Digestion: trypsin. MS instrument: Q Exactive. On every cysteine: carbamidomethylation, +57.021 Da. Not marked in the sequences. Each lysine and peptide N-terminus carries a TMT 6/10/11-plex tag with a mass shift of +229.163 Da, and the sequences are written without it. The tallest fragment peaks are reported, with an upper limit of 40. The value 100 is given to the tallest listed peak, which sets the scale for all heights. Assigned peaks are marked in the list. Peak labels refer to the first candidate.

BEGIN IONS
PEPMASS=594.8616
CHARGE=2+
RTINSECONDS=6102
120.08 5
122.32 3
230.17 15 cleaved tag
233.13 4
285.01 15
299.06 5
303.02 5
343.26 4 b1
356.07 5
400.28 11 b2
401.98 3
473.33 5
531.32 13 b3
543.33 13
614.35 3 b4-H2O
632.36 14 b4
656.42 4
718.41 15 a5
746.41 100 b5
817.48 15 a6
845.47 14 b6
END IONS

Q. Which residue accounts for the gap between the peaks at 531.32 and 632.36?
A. Peak-to-peak difference 101.04; matches threonine (T), residue mass 101.05.

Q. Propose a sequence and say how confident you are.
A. LGMTNVVLL [99%]

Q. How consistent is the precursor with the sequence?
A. The theoretical m/z is 594.8648, which gives an error of -5.4 ppm.

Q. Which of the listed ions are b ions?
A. b1, b2, b3, b4, b5 and b6.